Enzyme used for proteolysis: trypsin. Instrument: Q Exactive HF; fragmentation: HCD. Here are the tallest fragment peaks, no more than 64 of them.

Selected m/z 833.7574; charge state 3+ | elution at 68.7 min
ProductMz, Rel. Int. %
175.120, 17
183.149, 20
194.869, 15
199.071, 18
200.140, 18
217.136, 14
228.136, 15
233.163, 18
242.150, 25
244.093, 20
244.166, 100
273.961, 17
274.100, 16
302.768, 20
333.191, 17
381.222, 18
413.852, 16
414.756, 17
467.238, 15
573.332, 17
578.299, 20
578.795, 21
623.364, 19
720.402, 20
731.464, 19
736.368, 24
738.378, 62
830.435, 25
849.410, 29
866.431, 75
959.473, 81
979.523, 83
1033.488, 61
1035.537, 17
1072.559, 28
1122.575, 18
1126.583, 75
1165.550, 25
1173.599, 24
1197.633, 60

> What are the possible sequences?
KLEIDSGSELTEAFLQDELHPK
Confidence: 99%

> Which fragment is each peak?
| m/z | ion |
|---|---|
| 242.150 | internal LQ |
| 244.093 | internal QD |
| 244.166 | y2 |
| 381.222 | y3 |
| 578.299 | b11-H2O^2 |
| 578.795 | b11-NH3^2 |
| 738.378 | y6 |
| 830.435 | b8 |
| 849.410 | y7-NH3 |
| 866.431 | y7 |
| 959.473 | b9 |
| 979.523 | y8 |
| 1072.559 | b10 |
| 1126.583 | y9 |
| 1173.599 | b11 |
| 1197.633 | y10 |

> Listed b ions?
b8, b9, b10 and b11.

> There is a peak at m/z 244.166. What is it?
The peak at m/z 244.166 is the ion y2, which here means the last 2 residues (PK), charge 1+.